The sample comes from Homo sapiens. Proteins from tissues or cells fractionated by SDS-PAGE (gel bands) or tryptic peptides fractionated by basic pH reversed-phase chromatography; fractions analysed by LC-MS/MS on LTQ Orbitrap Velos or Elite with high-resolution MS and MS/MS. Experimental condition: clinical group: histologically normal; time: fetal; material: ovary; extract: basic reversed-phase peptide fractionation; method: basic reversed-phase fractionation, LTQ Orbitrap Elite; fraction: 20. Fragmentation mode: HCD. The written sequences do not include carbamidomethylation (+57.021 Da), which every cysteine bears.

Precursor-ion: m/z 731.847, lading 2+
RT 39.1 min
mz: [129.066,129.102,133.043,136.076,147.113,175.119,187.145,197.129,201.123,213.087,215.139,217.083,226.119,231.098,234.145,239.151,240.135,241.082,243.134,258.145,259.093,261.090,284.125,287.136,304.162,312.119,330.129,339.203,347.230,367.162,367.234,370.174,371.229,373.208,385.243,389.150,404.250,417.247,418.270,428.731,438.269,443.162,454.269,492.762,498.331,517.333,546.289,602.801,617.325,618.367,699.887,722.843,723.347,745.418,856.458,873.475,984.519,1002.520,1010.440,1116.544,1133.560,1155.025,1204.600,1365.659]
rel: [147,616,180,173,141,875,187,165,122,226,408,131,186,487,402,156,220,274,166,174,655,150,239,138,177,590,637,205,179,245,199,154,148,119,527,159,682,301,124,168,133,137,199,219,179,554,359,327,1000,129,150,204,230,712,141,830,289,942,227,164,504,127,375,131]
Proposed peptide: EEAMEQKAELER (confidence 0.99)
Mods: none
Formula: C59H99N17O24S
Monoisotopic mass: 1461.6770 Da
Species: Homo sapiens
Neutral mass: 1461.679 Da
Assignments: 175.119: y1, 304.162: y2, 417.247: y3, 546.289: y4, 617.325: y5, 745.418: y6, 373.208: y6^2, 873.475: y7, 1002.520: y8, 1133.560: y9, 1204.600: y10, 602.801: y10^2, 259.093: b2, 330.129: b3, 287.136: y2-NH3, 856.458: y7-NH3, 428.731: y7-NH3^2, 984.519: y8-H2O, 492.762: y8-H2O^2, 1116.544: y9-NH3, 241.082: b2-H2O, 312.119: b3-H2O, 443.162: b4-H2O, 231.098: a2, 722.843: parent-H2O^2, 215.139: int EL-CO, 243.134: int EL, 261.090: int ME, 389.150: int MEQ, 723.347: parent-H2O^2 M+1